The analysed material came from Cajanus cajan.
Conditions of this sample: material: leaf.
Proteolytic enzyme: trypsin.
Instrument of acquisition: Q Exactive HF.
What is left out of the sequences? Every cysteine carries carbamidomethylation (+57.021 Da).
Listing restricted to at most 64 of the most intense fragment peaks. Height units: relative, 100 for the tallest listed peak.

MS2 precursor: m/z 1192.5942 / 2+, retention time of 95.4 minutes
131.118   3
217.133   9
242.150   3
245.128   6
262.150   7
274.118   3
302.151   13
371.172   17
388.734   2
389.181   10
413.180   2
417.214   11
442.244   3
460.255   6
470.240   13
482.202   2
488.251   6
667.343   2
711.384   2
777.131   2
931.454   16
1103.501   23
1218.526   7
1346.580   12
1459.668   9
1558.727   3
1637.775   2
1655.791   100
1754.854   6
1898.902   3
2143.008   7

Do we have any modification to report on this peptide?
No reportable modification.

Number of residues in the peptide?
21 amino acid residues.

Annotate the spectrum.
262.150 y2, 667.343 y5, 931.454 y7, 1103.501 y9, 1218.526 y10, 1346.580 y11, 1459.668 y12, 1558.727 y13, 1655.791 y14, 1754.854 y15, 1898.902 y17, 2143.008 y19, 242.150 b2, 245.128 y2-NH3, 1637.775 y14-H2O, 711.384 b7-H2O, 302.151 internal PFG, 389.181 internal PFGS, 488.251 internal PFGSV

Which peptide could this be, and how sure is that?
- LQPFGSVPVIQDGDYTLYESR: 0.99

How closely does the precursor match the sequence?
Referenced to the computed m/z of 1192.5921, the error is +1.8 ppm.

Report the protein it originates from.
glutathione transferase (KK1_037027, A0A151RGJ3), residues 47 to 67.